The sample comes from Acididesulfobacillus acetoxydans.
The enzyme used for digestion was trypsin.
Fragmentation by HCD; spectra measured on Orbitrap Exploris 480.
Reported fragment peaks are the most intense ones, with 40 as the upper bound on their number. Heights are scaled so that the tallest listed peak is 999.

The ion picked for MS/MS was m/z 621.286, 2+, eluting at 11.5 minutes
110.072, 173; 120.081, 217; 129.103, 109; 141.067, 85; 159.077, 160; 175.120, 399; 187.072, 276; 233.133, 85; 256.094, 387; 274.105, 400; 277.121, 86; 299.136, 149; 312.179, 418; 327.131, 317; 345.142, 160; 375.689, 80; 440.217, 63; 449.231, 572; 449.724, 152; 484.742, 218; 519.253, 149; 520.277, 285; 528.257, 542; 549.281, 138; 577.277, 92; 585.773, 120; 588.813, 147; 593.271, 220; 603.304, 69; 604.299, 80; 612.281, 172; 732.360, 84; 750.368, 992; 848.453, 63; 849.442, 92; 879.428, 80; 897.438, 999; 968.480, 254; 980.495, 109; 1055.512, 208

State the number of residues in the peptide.
It contains 11 residues.

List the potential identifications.
ADSAFETAHHR, probability 99%

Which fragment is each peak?
175.120 (y1) | 312.179 (y2) | 520.277 (y4) | 750.368 (y6) | 375.689 (y6 2+) | 897.438 (y7) | 968.480 (y8) | 484.742 (y8 2+) | 1055.512 (y9) | 528.257 (y9 2+) | 585.773 (y10 2+) | 187.072 (b2) | 274.105 (b3) | 345.142 (b4) | 604.299 (y5-NH3) | 732.360 (y6-H2O) | 879.428 (y7-H2O) | 440.217 (y7-H2O 2+) | 519.253 (y9-H2O 2+) | 256.094 (b3-H2O) | 327.131 (b4-H2O) | 159.077 (a2) | 612.281 (precursor-H2O 2+) | 277.121 (internal FE) | 110.072 (imm. H) | 120.081 (imm. F)